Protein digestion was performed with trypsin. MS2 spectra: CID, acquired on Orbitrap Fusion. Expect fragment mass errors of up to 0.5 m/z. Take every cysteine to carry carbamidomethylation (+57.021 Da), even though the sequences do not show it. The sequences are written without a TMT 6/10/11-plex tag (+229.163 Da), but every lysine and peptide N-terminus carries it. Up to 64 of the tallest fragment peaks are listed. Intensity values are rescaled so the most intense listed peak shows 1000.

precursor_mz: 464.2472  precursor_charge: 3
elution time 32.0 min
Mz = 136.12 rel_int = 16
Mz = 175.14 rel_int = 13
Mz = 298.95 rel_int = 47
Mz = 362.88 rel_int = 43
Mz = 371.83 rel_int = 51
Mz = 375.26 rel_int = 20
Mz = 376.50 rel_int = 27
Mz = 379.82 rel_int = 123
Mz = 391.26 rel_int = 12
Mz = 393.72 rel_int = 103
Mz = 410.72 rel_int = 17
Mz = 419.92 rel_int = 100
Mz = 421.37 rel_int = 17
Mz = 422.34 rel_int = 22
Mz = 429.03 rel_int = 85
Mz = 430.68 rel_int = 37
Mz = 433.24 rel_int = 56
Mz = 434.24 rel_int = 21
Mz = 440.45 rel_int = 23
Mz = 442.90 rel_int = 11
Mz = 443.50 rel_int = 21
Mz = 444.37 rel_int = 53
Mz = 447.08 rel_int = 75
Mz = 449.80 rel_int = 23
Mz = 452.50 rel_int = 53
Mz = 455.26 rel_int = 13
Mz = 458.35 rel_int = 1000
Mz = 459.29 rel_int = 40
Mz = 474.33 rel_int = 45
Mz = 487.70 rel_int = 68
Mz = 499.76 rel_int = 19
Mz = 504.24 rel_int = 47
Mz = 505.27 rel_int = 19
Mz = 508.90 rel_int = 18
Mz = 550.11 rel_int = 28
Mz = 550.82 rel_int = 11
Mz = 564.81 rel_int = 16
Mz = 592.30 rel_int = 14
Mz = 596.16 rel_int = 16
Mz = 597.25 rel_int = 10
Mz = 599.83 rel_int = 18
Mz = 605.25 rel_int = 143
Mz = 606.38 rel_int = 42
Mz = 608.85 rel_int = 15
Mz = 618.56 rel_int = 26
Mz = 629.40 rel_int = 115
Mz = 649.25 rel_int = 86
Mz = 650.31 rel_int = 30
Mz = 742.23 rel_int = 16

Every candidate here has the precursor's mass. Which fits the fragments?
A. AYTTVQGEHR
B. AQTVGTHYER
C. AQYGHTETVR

AQYGHTETVR, option C.

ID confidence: firm
Marked peaks: 371.83 y6^2, 375.26 y3, 393.72 b5^2, 429.03 b2, 444.37 b6^2, 458.35 parent-H2O^3, 504.24 y4, 505.27 y4+i, 605.25 y5, 606.38 y5+i, 649.25 b4, 650.31 b4+i